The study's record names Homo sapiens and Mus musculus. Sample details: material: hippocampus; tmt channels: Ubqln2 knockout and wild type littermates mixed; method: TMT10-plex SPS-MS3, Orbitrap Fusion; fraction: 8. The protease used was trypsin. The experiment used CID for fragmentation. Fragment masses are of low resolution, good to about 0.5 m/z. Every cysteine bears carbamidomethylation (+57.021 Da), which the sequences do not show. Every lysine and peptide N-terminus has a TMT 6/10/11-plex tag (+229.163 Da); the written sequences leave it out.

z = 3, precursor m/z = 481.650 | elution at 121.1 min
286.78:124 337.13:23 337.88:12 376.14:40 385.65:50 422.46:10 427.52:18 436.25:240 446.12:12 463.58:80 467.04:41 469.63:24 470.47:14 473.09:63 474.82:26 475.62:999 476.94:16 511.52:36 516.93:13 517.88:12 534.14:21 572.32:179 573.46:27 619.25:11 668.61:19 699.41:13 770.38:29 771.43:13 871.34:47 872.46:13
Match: LTAALATPVK
Confidence: 98%
Elemental formula: C61[13C]8H121N13[15N]2O17
Intensity explained: 81%
Backbone bonds with an ion: 4 of 9
Taxon: Mus musculus
Neutral mass: 1441.928 Da
Residues whose order the peaks leave open: L1-L5, P8-V9
Ions assigned:
- y1 +K, 376.14
- y3 +PV, 572.32
- y3²⁺, 286.78
- y4²⁺ +T, 337.13
- b5, 699.41
- b6 +A, 770.38
- b6²⁺, 385.65
- b7 +T, 871.34
- b7²⁺, 436.25
- prec-H2O³⁺, 475.62
- y3+i, 573.46
- b6+i, 771.43
- b7+i, 872.46